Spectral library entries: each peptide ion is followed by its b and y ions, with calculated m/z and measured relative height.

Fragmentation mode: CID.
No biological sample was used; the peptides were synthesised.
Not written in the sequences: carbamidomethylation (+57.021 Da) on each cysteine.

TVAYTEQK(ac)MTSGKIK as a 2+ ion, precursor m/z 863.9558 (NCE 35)
260.197/2[y2] 272.160/4[b3] 388.292/3[y3]
435.224/3[b4] 445.313/6[y4] 467.773/1[y8++]
482.243/1[b8++] 532.345/16[y5] 536.271/6[b5]
547.763/3[b9++] 596.324/4[y10++] 633.393/21[y6]
641.803/7[b11++] 646.848/16[y11++] 665.314/2[b6]
670.314/4[b12++] 728.379/43[y12++] 734.361/4[b13++]
764.433/100[y7] 790.903/13[b14++] 793.373/6[b7]
813.432/9[y14++] 934.539/19[y8] 963.478/8[b8]
1062.598/14[y9] 1094.519/3[b9] 1191.640/27[y10]
1195.566/3[b10] 1282.598/3[b11] 1292.688/33[y11]
1339.620/2[b12] 1455.751/9[y12] 1467.715/5[b13]
1526.788/12[y13] 1580.799/16[b14]

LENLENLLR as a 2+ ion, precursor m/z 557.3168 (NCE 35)
175.119/10[y1] 243.134/35[b2] 258.169/1[y4++]
288.203/23[y2] 357.177/18[b3] 379.232/2[y6++]
401.287/10[y3] 436.253/11[y7++] 470.261/19[b4]
500.775/7[y8++] 515.330/32[y4] 599.304/9[b5]
644.373/60[y5] 713.346/2[b6] 757.457/21[y6]
826.430/7[b7] 871.500/100[y7] 939.515/8[b8]
1000.542/4[y8]

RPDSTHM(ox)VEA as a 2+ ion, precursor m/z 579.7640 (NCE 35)
219.098/3[y2] 254.161/6[b2] 347.667/5[b6++]
369.188/3[b3] 421.185/47[b7++] 465.201/5[y4]
470.719/52[b8++] 501.713/13[y9++] 535.240/100[b9++]
557.268/11[b5] 602.260/2[y5] 694.327/14[b6]
790.340/3[y7] 841.362/7[b7] 905.367/3[y8]
940.431/5[b8] 1002.420/2[y9]

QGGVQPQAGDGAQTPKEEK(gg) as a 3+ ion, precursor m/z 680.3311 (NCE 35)
261.156/3[y1] 324.172/2[y4++] 342.177/3[b4]
372.698/3[y5++] 423.222/3[y6++] 470.236/7[b5]
487.251/2[y7++] 522.770/2[y8++] 551.280/5[y9++]
608.794/6[y10++] 637.305/8[y11++] 672.823/2[y12++]
695.347/1[b7] 744.389/12[y5] 766.384/2[b8]
785.379/100[y14++] 823.406/1[b9] 845.436/7[y6]
849.408/4[y15++] 889.919/4[b18++] 898.942/2[y16++]
927.453/1[y17++] 938.433/2[b10] 955.964/2[y18++]
973.495/2[y7] 1101.553/2[y9]

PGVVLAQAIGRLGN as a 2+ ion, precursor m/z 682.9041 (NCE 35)
254.150/11[b3] 303.166/5[y3] 353.218/15[b4]
459.267/14[y4] 466.302/16[b5] 516.289/47[y5]
531.825/100[b11++] 537.340/16[b6] 588.367/38[b12++]
616.877/38[b13++] 629.373/24[y6] 665.398/19[b7]
700.410/24[y7] 736.435/20[b8] 828.469/28[y8]
849.519/30[b9] 899.506/40[y9] 906.541/12[b10]
1012.590/24[y10] 1062.642/20[b11] 1111.658/9[y11]
1175.726/1[b12] 1232.747/1[b13]

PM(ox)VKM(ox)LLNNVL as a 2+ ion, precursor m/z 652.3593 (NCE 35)
231.170/2[y2] 245.095/6[b2] 344.164/8[b3]
345.213/4[y3] 459.256/4[y4] 472.259/6[b4]
480.781/8[y8++] 530.315/19[y9++] 537.278/26[b9++]
572.340/41[y5] 586.812/100[b10++] 603.833/7[y10++]
619.294/13[b5] 685.424/2[y6] 732.378/9[b6]
832.460/3[y7] 845.462/15[b7] 959.505/12[b8]
960.555/8[y8] 1059.623/8[y9] 1073.548/2[b9]
1172.617/1[b10]

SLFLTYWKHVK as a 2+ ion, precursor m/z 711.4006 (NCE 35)
201.123/2[b2] 246.181/8[y2] 348.192/36[b3]
349.211/6[y5++] 383.240/43[y3] 430.742/4[y6++]
461.276/10[b4] 481.266/7[y7++] 511.335/23[y4]
520.284/1[b8++] 537.808/27[y8++] 562.324/11[b5]
588.814/23[b9++] 611.343/100[y9++] 638.348/58[b10++]
667.885/20[y10++] 697.414/47[y5] 725.387/6[b6]
860.478/59[y6] 911.466/17[b7] 961.525/94[y7]
1039.561/7[b8] 1074.609/36[y8] 1176.620/5[b9]
1221.678/18[y9] 1275.688/39[b10]

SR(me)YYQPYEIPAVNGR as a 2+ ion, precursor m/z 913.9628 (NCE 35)
346.183/3[y3] 363.716/1[y7++] 421.219/2[b3]
428.238/2[y8++] 445.252/4[y4] 509.769/3[y9++]
516.289/3[y5] 558.296/2[y10++] 584.283/5[b4]
613.342/46[y6] 622.325/2[y11++] 656.322/5[b10++]
703.857/1[y12++] 712.341/12[b5] 726.426/44[y7]
741.375/31[b12++] 785.388/6[y13++] 798.396/4[b13++]
826.907/2[b14++] 855.468/9[y8] 870.447/12[y14++]
972.457/3[b7] 1018.532/7[y9] 1101.500/68[b8]
1115.584/100[y10] 1214.584/39[b9] 1243.643/11[y11]
1382.674/5[b11] 1406.706/20[y12] 1481.742/6[b12]
1569.770/18[y13] 1595.785/2[b13] 1652.807/8[b14]

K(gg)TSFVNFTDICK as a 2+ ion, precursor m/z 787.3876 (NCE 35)
307.143/25[y2] 344.193/19[b2] 396.206/1[b6++]
420.228/24[y3] 431.225/9[b3] 449.210/1[y7++]
498.745/3[y8++] 520.264/2[b8++] 535.254/27[y4]
572.279/2[y9++] 577.777/3[b9++] 578.293/16[b4]
634.320/4[b10++] 636.302/33[y5] 666.319/6[y11++]
677.362/48[b5] 714.335/9[b11++] 791.405/1[b6]
897.413/75[y7] 938.473/19[b7] 996.482/51[y8]
1039.521/12[b8] 1143.550/32[y9] 1154.548/20[b9]
1230.582/100[y10] 1267.632/20[b10] 1331.630/11[y11]
1427.662/9[b11]

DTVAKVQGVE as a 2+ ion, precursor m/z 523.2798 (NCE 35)
148.060/5[y1] 217.082/11[b2] 247.129/5[y2]
304.150/28[y3] 316.150/14[b3] 365.708/1[y7++]
387.187/20[b4] 400.219/5[b8++] 415.243/42[y8++]
432.209/18[y4] 449.753/100[b9++] 465.766/12[y9++]
515.282/29[b5] 531.277/11[y5] 614.351/17[b6]
659.372/36[y6] 730.409/76[y7] 742.409/53[b7]
799.431/12[b8] 829.478/36[y8] 898.499/100[b9]

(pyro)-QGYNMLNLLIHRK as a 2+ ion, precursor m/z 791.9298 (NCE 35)
303.214/9[y2] 332.124/2[b3] 440.273/37[y3]
446.167/34[b4] 447.288/9[y7++] 503.830/3[y8++]
553.357/42[y4] 569.350/5[y9++] 577.208/100[b5]
626.371/5[y10++] 640.826/1[b11++] 666.441/34[y5]
690.292/16[b6] 707.903/4[y11++] 718.877/43[b12++]
736.414/2[y12++] 779.525/20[y6] 804.334/7[b7]
893.568/49[y7] 917.419/97[b8] 1006.652/28[y8]
1030.503/11[b9] 1137.693/5[y9] 1143.587/2[b10]
1280.646/12[b11] 1436.747/4[b12]